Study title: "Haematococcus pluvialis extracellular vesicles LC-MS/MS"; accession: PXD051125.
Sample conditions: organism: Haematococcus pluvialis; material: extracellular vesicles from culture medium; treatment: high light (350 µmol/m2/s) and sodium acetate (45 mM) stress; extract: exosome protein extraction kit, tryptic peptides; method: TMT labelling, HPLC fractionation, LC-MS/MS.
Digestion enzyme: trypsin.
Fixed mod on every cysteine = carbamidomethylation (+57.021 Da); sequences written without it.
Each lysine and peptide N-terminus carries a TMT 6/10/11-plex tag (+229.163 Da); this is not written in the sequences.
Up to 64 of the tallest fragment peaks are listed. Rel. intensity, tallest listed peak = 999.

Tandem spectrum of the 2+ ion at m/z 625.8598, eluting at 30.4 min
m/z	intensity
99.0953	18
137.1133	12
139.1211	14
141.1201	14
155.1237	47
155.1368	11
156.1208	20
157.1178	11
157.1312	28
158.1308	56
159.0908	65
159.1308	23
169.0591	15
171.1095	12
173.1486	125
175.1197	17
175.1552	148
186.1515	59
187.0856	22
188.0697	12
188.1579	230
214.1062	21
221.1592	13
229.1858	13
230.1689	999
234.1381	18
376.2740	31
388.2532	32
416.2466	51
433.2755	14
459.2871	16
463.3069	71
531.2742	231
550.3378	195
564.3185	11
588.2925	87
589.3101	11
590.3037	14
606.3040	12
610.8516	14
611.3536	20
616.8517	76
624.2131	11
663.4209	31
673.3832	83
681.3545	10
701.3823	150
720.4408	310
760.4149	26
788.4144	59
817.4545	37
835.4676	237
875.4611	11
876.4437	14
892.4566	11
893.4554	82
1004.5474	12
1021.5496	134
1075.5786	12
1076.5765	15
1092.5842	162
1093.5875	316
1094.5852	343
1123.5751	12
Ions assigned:
159.0908 → imm. W
230.1689 → intact tag
376.2740 → y1
388.2532 → a1
416.2466 → b1
463.3069 → y2
531.2742 → b2
550.3378 → y3
588.2925 → b3
616.8517 → precursor-H2O++
663.4209 → y4
673.3832 → a4
701.3823 → b4
720.4408 → y5
760.4149 → a5
788.4144 → b5
817.4545 → y6-H2O
835.4676 → y6
Best match: WDGISSK
Match confidence: secure, 99%
PTMs: only the fixed ones; Molecular formula: C51[13C]8H93N11[15N]2O16; Monoisotopic mass: 1249.7072 Da; Error: -1.7 ppm; Cleavages seen: 6 of 6